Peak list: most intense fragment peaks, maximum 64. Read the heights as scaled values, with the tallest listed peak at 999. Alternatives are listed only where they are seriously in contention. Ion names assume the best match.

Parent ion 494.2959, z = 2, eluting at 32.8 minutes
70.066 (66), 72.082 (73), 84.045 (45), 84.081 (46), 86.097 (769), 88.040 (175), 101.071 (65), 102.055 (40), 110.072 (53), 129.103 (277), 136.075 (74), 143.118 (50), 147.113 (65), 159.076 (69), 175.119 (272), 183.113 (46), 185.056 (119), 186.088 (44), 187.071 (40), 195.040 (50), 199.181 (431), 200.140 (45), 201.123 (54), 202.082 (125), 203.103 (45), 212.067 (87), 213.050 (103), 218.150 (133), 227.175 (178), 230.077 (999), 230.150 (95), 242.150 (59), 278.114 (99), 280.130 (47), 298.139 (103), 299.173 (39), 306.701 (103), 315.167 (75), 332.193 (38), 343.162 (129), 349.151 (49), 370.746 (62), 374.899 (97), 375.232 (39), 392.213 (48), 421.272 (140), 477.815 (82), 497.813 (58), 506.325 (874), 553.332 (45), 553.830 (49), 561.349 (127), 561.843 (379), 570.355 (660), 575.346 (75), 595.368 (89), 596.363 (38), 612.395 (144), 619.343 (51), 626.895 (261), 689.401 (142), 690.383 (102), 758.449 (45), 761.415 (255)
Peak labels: y1 147.113, y4 392.213, y6 619.343, y7 690.383, y8 761.415, b2 227.175, y1-H2O 129.103, a2 199.181, AAV internal 242.150, AVQ internal 299.173, V immonium 72.082, Q-NH3 immonium 84.045, K-NH3 immonium 84.081, L/I immonium 86.097, Q immonium 101.071
Call: LLAAVQGTSK [0.99]
Elemental formula: C43H78N12O14
Calculated mass: 986.5760 Da
Mass error: +1.2 ppm
Bond coverage: 5 of 9
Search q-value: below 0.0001
Protein: Similar to Uncharacterized protein conserved in bacteria with a cystatin-like fold (Esi_0027_0131, D7FUF8)
Protein positions: 48-57
Organism: Ectocarpus siliculosus

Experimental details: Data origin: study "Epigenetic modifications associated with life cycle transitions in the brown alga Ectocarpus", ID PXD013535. Sample origin: Ectocarpus siliculosus. Recorded for this sample: strain: Ec32; material: histones from isolated nuclei; extract: acid-extracted histones, SDS-PAGE gel band, protease digest. Digestion was done with trypsin. Spectra were recorded on Q Exactive HF-X using HCD fragmentation.